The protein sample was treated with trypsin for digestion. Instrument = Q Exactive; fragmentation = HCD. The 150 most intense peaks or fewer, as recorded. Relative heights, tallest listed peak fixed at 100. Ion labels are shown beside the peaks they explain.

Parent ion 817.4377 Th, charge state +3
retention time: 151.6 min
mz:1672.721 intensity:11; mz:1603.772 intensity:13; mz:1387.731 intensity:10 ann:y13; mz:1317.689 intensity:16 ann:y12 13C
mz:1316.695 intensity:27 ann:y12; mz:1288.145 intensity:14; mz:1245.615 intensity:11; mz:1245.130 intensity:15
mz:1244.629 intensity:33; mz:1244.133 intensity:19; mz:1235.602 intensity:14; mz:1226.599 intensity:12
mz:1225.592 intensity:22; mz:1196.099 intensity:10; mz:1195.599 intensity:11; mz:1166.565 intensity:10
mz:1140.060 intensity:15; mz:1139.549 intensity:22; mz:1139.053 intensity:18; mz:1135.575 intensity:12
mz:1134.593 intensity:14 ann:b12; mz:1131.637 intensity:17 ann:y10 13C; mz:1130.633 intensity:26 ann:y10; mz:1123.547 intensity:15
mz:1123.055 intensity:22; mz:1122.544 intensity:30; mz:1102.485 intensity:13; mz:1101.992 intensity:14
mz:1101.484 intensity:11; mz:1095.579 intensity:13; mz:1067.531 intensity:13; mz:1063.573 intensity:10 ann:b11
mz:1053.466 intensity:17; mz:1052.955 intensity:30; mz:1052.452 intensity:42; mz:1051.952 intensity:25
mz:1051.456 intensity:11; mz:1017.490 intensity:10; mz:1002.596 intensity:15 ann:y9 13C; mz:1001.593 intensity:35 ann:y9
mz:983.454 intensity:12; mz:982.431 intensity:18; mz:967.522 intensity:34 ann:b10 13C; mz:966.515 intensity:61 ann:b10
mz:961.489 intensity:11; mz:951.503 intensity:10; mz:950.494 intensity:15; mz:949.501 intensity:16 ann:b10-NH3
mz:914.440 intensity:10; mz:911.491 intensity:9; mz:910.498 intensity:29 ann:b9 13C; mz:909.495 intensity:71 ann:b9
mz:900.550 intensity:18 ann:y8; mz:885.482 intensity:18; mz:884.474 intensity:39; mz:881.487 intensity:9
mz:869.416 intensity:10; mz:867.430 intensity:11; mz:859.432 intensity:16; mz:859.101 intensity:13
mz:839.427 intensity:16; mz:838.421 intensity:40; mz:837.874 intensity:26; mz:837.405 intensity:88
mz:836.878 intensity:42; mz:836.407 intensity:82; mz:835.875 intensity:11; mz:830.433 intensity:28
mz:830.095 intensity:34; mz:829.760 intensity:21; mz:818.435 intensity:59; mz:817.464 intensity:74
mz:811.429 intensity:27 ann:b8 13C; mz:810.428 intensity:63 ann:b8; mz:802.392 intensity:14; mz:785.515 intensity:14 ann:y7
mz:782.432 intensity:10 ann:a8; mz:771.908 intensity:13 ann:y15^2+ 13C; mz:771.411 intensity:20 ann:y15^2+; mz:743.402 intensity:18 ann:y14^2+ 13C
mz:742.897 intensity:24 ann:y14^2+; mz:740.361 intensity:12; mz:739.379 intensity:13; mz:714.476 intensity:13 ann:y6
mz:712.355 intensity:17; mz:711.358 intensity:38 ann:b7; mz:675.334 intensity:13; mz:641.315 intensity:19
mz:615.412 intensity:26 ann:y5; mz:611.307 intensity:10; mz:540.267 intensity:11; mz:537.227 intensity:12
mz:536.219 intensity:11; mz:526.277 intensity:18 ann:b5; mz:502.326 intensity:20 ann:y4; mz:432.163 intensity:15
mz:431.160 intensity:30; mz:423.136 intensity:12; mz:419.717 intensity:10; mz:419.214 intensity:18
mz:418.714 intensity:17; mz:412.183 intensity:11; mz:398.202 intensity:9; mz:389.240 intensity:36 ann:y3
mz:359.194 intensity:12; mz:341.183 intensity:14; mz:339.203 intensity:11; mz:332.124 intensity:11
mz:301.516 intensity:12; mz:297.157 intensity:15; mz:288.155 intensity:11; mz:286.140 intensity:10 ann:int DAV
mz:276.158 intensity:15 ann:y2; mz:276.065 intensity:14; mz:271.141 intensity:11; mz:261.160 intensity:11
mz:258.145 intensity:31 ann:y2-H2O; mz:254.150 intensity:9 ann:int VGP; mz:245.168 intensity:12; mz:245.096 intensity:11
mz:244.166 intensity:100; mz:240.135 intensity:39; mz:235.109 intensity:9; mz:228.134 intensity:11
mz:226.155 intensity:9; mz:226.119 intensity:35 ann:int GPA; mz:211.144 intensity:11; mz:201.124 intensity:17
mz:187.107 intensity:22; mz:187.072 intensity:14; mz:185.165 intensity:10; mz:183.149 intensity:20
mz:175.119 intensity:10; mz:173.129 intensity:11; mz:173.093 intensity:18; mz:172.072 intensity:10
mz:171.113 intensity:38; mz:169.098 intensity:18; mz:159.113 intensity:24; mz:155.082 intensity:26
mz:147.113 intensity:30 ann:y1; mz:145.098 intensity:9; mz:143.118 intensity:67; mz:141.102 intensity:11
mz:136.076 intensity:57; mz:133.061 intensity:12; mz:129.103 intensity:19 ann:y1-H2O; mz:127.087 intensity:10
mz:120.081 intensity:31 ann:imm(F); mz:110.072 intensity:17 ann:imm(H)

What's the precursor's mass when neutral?
2449.291 Da, obtained as 3 × (m/z − 1.00728).

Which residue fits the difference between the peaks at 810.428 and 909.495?
A residue mass of 99.068, that of valine (V), matches the observed gap of 99.067.

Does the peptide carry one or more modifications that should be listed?
None.

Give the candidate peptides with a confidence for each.
AAFVHGQVVGPAGEETDAVLILEK (very strong)

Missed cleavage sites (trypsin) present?
Count: 0.

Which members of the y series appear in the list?
y1, y2, y3, y4, y5, y6, y7, y8, y9, y10, y12, y13, y14 and y15.